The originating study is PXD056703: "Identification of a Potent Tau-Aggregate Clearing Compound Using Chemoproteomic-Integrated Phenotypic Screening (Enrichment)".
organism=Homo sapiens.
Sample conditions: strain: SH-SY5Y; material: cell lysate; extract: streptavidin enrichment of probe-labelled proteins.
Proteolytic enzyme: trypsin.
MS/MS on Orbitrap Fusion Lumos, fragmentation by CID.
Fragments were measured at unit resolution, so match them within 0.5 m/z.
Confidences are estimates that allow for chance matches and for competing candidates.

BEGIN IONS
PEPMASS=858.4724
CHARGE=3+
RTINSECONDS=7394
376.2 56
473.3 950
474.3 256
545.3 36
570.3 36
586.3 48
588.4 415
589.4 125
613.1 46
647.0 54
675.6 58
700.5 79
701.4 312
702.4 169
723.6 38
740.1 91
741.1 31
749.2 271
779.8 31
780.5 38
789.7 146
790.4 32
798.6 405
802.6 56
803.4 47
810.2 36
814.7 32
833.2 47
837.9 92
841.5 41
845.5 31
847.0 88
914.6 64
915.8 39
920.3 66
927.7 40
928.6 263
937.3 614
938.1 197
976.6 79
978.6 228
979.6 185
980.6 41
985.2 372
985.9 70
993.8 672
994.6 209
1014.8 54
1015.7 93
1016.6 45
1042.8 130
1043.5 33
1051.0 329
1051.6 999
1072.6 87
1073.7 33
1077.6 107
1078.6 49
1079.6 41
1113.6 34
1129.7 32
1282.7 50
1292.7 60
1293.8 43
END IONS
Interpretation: DK(tmt)ITGQSLGYGFVNYIDPK(tmt)
Confidence: 99%
Mods: a TMT 6/10/11-plex tag on K2 and a TMT 6/10/11-plex tag on K19
Elemental formula: C113[13C]8H187N25[15N]2O34
Calculated monoisotopic mass: 2572.3943 Da
Mass error: +0.4 ppm
Bond coverage: 10 of 18
Measured neutral mass: 2572.395 Da
Residues the ladder does not order: D1-I3, T4-L8, N14-Y15, D17-P18
Annotated peaks:
y1	376.2
y2 or b2	473.3
y3-H2O	570.3
b3	586.3
y3	588.4
y3 iso1	589.4
b10^2+	647.0
b11^2+	675.6
y4	701.4
y4 iso1	702.4
b12-H2O^2+	740.1
b12^2+	749.2
b13-H2O^2+	789.7
b13^2+	798.6
b15^2+	937.3
y6	978.6
b16^2+	993.8
y16^2+	994.6
y17^2+ or b17^2+	1051.0
b8	1072.6
b8 iso1	1073.7
y7	1077.6
y7 iso1	1078.6
b9	1129.7
b10	1292.7
b10 iso1	1293.8